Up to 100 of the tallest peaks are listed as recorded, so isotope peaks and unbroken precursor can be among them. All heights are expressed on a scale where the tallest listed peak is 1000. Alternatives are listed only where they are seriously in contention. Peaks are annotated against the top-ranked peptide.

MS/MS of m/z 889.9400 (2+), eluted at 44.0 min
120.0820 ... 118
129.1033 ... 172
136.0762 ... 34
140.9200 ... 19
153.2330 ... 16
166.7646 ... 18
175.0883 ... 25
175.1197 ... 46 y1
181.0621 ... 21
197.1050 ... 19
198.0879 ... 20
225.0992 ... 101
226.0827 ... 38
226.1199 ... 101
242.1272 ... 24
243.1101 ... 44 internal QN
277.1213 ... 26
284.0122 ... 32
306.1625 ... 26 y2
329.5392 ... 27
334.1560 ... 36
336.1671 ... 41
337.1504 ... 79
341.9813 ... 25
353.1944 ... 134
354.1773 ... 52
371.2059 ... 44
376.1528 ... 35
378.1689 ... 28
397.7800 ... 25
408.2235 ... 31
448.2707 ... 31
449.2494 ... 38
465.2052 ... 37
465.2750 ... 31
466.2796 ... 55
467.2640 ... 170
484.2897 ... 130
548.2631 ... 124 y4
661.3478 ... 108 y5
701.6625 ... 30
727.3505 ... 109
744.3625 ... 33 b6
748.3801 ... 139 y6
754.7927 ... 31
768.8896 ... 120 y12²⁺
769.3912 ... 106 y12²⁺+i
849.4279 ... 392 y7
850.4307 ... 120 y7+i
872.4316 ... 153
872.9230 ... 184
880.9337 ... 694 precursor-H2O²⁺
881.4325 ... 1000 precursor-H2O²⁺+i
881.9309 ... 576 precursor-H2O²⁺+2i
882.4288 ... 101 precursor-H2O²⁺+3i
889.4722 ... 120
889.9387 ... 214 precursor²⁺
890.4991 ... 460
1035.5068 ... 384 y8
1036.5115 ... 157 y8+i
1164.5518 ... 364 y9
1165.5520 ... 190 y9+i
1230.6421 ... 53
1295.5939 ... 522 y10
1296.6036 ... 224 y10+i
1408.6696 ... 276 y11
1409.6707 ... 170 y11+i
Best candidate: [Acetyl]-AEKLMEWTSLQNMR [good]
Calculated monoisotopic mass: 1777.8491 Da
Error: +9.2 ppm
Explained intensity: 67%
Precursor neutral mass: 1777.865 Da
Residues whose order the peaks leave open: A1-E2, Q11-N12

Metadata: Organism(s): Homo sapiens. Fragmentation by HCD.